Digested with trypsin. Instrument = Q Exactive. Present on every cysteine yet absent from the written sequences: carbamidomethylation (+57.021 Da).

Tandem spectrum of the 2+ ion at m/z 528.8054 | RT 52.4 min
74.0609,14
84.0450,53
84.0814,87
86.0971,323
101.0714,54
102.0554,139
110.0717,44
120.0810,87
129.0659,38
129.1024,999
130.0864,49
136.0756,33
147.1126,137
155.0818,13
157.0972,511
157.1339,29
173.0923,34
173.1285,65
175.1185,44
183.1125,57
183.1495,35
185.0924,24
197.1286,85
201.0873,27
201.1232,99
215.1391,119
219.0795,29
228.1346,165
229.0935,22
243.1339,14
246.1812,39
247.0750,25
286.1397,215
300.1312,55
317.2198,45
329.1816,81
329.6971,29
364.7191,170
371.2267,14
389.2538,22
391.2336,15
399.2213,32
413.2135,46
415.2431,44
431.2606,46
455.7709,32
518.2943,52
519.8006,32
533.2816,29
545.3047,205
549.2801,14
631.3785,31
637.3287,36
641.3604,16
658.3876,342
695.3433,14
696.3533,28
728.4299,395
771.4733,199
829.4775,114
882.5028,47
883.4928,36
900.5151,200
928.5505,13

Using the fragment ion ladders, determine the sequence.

The precursor is at m/z 528.8054, its charge is 2+, and its neutral mass is 1055.596 Da.

y series | from C-terminus | start H2O + H+ (19.018):
y1 147.1126: +128.0948 = K
y2 246.1812: +99.0686 = V
y3 317.2198: +71.0386 = A
y4 431.2606: +114.0408 = N
y5 545.3047: +114.0441 = N
y6 658.3876: +113.0829 = L/I
y7 771.4733: +113.0857 = L/I
y8 900.5151: +129.0418 = E
From the final y ion to the full peptide (MH+): 156.09 = tentatively R, or G + V, order unknown

b ions: N-terminus first, starting mass one proton (1.007):
b? 157.0972: +156.0899 = tentatively R, or G + V, order unknown
b? 286.1397: +129.0425 = E
b? 399.2213: +113.0816 = L/I

Combined: [156.0899 Da]ELLNNAVK. These steps give only the mass of each gap. Any L could be I.

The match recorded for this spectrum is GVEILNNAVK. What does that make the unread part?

156.0899 Da is GV, whose residues add up to 156.090.
The peptide's calculated mass is 1055.598 Da.

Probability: 0.99
What each peak is:
147.1126 y1
246.1812 y2
317.2198 y3
431.2606 y4
545.3047 y5
658.3876 y6
329.6971 y6++
771.4733 y7
900.5151 y8
157.0972 b2
286.1397 b3
399.2213 b4
130.0864 y1-NH3
641.3604 y6-NH3
882.5028 y8-H2O
883.4928 y8-NH3
129.1024 a2
371.2267 a4
519.8006 prec-H2O++
215.1391 EI-CO internal
228.1346 LN internal
229.0935 NN internal
243.1339 EI internal
300.1312 NNA internal
413.2135 LNNA internal
84.0450 E-H2O immonium
84.0814 K-NH3 immonium
86.0971 L/I immonium
102.0554 E immonium